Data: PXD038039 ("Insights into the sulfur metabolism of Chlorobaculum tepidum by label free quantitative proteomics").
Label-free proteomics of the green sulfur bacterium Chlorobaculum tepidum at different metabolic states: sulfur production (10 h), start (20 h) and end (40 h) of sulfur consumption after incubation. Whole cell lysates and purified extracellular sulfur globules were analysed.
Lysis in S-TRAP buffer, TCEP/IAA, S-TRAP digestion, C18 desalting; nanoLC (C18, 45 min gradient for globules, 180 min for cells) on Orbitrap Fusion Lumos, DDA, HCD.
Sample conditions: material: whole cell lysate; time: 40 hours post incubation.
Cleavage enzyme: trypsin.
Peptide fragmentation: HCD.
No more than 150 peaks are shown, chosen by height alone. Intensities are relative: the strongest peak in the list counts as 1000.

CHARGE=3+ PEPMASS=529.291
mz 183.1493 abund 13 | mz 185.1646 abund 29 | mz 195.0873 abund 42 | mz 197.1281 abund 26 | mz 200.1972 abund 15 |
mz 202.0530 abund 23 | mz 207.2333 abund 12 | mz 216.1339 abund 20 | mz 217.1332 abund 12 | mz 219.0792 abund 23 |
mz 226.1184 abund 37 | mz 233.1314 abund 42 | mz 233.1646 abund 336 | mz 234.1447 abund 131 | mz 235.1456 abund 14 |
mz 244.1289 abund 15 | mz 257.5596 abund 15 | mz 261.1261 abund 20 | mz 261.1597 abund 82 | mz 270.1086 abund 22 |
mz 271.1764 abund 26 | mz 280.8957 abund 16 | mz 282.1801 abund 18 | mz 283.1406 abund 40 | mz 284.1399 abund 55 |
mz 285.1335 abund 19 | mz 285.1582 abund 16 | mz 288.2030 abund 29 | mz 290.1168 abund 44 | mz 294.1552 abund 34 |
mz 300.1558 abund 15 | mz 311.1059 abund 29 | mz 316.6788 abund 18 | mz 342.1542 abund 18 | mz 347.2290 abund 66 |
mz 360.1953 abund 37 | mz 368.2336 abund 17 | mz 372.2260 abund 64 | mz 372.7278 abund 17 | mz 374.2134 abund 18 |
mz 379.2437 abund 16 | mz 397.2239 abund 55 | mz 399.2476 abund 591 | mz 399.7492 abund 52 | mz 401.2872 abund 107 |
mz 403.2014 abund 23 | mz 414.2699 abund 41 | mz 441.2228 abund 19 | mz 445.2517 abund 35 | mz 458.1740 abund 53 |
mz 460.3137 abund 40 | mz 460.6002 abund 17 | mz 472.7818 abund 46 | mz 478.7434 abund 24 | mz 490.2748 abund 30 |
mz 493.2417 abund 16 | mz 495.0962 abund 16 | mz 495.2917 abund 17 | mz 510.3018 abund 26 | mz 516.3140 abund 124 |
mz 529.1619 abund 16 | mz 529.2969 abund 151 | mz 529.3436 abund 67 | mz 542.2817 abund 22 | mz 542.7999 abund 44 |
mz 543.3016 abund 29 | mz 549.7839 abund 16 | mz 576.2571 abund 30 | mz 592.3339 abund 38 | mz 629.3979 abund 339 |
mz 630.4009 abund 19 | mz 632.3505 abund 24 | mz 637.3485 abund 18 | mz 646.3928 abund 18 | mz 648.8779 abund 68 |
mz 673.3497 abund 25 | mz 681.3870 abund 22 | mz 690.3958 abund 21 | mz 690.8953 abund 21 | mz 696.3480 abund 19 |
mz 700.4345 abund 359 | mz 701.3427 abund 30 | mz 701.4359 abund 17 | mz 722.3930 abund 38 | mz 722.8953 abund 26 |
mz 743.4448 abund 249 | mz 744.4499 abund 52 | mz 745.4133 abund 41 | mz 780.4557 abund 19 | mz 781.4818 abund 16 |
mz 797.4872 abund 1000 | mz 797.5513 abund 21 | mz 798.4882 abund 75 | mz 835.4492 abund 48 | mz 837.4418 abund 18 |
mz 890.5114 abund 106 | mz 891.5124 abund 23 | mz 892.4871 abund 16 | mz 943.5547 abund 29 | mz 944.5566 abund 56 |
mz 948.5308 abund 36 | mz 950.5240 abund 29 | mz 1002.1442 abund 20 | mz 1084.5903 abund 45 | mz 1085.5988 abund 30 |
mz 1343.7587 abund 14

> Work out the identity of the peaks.
mz,ion
216.1339,y2-H2O+
226.1184,b3-CH4SO+
234.1447,y2+
235.1456,y2+ 13C
290.1168,b3+
347.2290,y3+
372.2260,y6++
372.7278,y6++ 13C
403.2014,b4+
460.3137,y4+
495.2917,b6-CH4SO+
542.7999,y9++
543.3016,y9++ 13C
592.3339,y10++
632.3505,b7-CH4SO+
646.3928,y5+
648.8779,y11++
690.3958,y12-CH4SO++
690.8953,y12-CH4SO++ 13C
696.3480,b7+
722.3930,y12++
722.8953,y12++ 13C
743.4448,y6+
744.4499,y6+ 13C
890.5114,y7+
891.5124,y7+ 13C
1084.5903,y9+
1085.5988,y9+ 13C

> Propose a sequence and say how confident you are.
AAM(ox)LVGHFPWLLSK (secure, 99%)
Probable co-eluting peptide: IFPAIDILR (2+, m/z 529.32): b2+ 261.1597, y2+ 288.2030, y3+ 401.2872, y4+ 516.3140, y5+ 629.3979, y6+ 700.4345, y7+ 797.4872, y8+ 944.5566